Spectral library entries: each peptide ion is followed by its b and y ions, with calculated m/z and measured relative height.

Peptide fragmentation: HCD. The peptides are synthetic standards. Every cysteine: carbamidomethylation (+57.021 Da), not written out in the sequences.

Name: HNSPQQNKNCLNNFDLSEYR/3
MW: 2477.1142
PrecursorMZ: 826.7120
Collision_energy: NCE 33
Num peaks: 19
175.119 312 y1
252.109 999 b2
338.182 467 y2
339.141 410 b3
467.225 98 y3
524.750 129 b9^2
554.257 298 y4
564.253 137 b5
667.341 562 y5
692.311 251 b6
782.368 633 y6
806.354 112 b7
929.436 321 y7
1043.479 507 y8
1070.497 250 y17^2
1070.977 427 b18^2
1157.522 464 y9
1270.606 148 y10
1430.637 128 y11

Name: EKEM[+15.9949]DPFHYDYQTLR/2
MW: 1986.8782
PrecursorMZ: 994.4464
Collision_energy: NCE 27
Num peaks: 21
175.119 115 y1
387.187 74 b3
389.251 48 y3
517.309 54 y4
534.223 47 b4
649.250 574 b5
670.325 138 y10^2
680.373 500 y5
795.400 155 y6
801.356 175 y12^2
865.878 284 y13^2
929.925 115 y14^2
958.463 252 y7
1030.430 83 b8
1095.522 256 y8
1193.493 44 b9
1242.590 98 y9
1308.520 137 b10
1339.643 999 y10
1454.670 109 y11
1599.642 59 b12

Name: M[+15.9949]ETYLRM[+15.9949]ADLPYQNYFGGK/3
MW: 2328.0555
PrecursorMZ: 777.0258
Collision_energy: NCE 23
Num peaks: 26
147.113 15 y1
204.134 12 y2
261.156 67 y3
277.085 132 b2
378.133 51 b3
408.224 23 y4
479.212 18 b7^2
514.731 49 b8^2
537.256 999 y9^2
571.287 22 y5
572.244 486 b9^2
593.798 91 y10^2
628.786 364 b10^2
677.312 53 b11^2
685.330 96 y6
813.389 134 y7
838.398 73 y14^2
894.941 71 y15^2
976.452 206 y8
976.472 206 y16^2
1026.996 203 y17^2
1073.505 636 y9
1091.517 46 y18^2
1143.481 152 b9
1186.589 25 y10
1256.565 322 b10

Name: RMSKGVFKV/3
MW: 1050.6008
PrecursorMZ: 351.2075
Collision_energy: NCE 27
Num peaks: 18
118.086 714 y1
246.181 462 y2
246.663 51 y4^2
252.142 74 b4^2
280.652 198 b5^2
288.149 481 b2
330.187 271 b6^2
375.181 999 b3
393.250 673 y3
403.721 263 b7^2
448.257 196 y8^2
467.768 802 b8^2
492.318 105 y4
503.276 642 b4
549.340 625 y5
560.297 276 b5
659.366 468 b6
806.434 520 b7